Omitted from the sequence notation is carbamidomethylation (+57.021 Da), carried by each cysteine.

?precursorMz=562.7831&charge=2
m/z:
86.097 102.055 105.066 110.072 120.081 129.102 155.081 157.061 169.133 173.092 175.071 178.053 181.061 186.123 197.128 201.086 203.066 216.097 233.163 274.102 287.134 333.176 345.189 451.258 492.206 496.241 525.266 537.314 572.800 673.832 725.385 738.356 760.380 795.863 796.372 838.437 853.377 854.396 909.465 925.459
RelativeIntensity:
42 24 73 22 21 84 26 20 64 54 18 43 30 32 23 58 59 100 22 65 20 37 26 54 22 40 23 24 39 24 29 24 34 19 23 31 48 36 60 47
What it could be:
1. SQATQLYGKE (confidence 70%)
Observed mass: 1123.552 Da
Labelled peaks:
m/z 333.176: y3
m/z 496.241: y4
m/z 909.465: y8
m/z 216.097: b2
m/z 287.134: b3
m/z 86.097: imm L/I
m/z 102.055: imm E

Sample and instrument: The biological material was derived from Amycolatopsis mediterranei S699. Sample conditions: material: cells. The digestion used trypsin. MS instrument: Q Exactive.